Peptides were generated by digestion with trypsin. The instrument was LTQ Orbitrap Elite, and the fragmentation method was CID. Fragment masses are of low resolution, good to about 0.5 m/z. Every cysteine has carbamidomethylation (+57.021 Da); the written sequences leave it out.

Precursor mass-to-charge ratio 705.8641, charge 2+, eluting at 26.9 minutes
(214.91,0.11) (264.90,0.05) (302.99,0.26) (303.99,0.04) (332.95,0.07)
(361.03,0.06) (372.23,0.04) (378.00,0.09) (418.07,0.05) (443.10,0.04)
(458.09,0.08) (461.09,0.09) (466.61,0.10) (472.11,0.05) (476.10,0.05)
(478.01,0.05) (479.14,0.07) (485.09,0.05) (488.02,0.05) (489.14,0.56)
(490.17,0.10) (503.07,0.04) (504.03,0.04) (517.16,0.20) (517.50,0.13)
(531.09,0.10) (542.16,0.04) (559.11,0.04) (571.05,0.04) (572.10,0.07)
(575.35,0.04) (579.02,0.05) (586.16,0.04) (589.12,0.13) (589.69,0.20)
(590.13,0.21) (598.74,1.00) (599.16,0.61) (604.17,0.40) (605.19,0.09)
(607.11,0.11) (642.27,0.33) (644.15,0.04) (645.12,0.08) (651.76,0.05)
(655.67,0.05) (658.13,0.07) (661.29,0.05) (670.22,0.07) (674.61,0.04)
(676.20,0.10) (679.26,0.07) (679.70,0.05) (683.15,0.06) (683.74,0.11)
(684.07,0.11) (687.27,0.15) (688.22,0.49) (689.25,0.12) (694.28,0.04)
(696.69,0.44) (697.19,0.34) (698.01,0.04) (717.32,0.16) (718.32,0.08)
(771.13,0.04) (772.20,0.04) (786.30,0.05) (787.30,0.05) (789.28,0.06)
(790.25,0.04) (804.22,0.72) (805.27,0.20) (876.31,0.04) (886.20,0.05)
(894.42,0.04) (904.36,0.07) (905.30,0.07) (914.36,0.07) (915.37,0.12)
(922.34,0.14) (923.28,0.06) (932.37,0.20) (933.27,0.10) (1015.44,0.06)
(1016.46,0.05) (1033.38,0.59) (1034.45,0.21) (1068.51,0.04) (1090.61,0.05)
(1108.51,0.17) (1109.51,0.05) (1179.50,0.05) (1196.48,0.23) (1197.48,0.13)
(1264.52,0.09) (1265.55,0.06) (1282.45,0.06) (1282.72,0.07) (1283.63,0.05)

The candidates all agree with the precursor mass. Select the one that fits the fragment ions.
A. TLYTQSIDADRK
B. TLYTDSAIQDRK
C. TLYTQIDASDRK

A
b and y ions matched to peaks: 21 for A, 14 for B and 16 for C.

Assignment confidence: confident
Fragment assignments: y2 at 302.99; y3 at 418.07; y4 at 489.14; y5 at 604.17; y6 at 717.32; y7 at 804.22; y8 at 932.37; y8²⁺ at 466.61; y9 at 1033.38; y9²⁺ at 517.16; y10 at 1196.48; y10²⁺ at 598.74; b2 at 214.91; b3 at 378.00; b4 at 479.14; b5 at 607.11; b6 at 694.28; b8 at 922.34; b10 at 1108.51; b11 at 1264.52; y4-NH3 at 472.11; y5-H2O at 586.16; y7-H2O at 786.30; y7-NH3 at 787.30; y8-H2O at 914.36; y8-NH3 at 915.37; y9-H2O at 1015.44; y10-NH3 at 1179.50; y10-H2O²⁺ at 589.69; b4-H2O at 461.09; b5-H2O at 589.12; b5-NH3 at 590.13; b6-H2O at 676.20; b7-H2O at 789.28; b8-H2O at 904.36; prec-H2O²⁺ at 696.69; y4 iso1 at 490.17; y5 iso1 at 605.19; y6 iso1 at 718.32; y7 iso1 at 805.27; b8 iso1 at 923.28; y8 iso1 at 933.27; y9 iso1 at 1034.45; b10 iso1 at 1109.51; y10 iso1 at 1197.48; b11 iso1 at 1265.55